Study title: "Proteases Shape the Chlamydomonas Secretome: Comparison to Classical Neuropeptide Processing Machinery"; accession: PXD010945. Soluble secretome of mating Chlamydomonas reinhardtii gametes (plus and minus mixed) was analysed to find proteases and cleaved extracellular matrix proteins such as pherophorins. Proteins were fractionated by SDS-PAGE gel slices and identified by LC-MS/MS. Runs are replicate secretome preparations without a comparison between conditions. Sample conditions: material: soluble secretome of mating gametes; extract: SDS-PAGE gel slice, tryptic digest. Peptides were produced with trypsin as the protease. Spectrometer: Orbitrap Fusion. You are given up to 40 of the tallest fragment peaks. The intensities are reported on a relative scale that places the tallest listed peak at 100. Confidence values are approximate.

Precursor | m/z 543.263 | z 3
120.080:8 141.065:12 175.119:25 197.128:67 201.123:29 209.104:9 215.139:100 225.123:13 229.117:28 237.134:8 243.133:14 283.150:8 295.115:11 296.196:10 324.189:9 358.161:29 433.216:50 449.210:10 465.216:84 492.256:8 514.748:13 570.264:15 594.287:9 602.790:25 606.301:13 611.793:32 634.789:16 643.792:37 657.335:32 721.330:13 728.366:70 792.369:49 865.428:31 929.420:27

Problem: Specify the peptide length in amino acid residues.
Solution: 14 residues long.

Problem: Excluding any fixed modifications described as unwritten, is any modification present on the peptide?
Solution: Yes, list oxidation on M13.

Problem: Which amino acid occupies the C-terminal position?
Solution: Arginine, R.

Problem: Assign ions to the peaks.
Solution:
ion	m/z
y1 +R	175.119
y4 +AVM(+15.99)	492.256
y5 +N	606.301
y6 +D	721.330
y7 +A	792.369
y8 +H	929.420
y8²⁺	465.216
y9²⁺ +V	514.748
y11²⁺ +EE	643.792
b2 +EL	243.133
y7-CH4SO	728.366
y8-CH4SO	865.428
y8-CH4SO²⁺	433.216
y10-H2O²⁺	570.264
y11-CH4SO²⁺	611.793
y11-H2O²⁺	634.789
b2-H2O	225.123
b3-H2O	324.189
a2	215.139
internal-VE-CO	201.123
internal-HA	209.104
internal-VE	229.117
internal-VH	237.134
internal-VEE	358.161

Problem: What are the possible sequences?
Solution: ELVEEVHADNAVM(+15.99)R
Estimated probability: 99%
Runners-up: none close